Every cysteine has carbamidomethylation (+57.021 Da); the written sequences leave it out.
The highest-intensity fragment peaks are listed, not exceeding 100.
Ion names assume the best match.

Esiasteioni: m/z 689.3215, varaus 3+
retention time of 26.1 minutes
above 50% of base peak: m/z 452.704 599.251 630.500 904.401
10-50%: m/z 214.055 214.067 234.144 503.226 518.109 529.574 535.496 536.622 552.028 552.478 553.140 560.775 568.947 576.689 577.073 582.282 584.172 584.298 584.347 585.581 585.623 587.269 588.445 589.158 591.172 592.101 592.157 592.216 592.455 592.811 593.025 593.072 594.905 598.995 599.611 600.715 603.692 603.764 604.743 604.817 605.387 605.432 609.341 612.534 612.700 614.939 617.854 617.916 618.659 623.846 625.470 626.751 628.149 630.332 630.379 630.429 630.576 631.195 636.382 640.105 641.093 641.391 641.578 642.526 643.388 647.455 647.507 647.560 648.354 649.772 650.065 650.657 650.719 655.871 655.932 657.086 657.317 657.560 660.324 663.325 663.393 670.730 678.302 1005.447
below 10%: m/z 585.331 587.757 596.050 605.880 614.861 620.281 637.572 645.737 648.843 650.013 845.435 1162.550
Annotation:
234.144 → y2+ +SK
678.302 → y7+
904.401 → y9+ +PE
452.704 → y9++
1005.447 → y10+ +T
503.226 → y10++
845.435 → b8+
1162.550 → b11+ +SET
584.298 → b5-H2O+
Hits:
* KKEESTAASETPEGSQGDSK (0.90)
Chemical formula: C82H136N24O38; Calculated mass: 2064.9447 Da; Share of listed intensity explained: 14%; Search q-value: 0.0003; Measured neutral mass: 2064.943 Da

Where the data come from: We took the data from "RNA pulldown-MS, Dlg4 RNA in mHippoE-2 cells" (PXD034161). The biological source of the sample is Mus musculus. The sample: strain: mHippoE-2; material: hippocampal cell line lysate; extract: RNA pulldown, streptavidin-agarose, biotin elution. The proteins underwent trypsin digestion. Acquisition was done on Q Exactive HF.